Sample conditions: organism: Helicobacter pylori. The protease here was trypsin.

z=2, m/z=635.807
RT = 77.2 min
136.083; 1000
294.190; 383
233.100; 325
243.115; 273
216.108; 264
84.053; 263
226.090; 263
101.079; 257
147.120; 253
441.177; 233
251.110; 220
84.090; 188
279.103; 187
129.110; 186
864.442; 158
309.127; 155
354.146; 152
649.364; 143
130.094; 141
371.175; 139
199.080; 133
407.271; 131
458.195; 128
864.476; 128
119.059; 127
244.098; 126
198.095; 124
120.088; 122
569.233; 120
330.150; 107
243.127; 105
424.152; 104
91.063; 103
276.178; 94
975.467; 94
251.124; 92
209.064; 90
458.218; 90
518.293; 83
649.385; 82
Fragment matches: 407.271 y3+ +LFK | 649.364 y5+ +NQ | 864.442 y7+ +SQ | 279.103 b2+ +YD | 518.293 y4-NH3+
Assignment: YDQSQNQLFK 90%
PTMs: none
Monoisotopic mass: 1269.5990 Da
Intensity explained: 10%
Cleavages seen: 4 of 9
Protein: Aliphatic amidase (amiE, O25067)
Residues: 268-277
Neutral mass: 1269.599 Da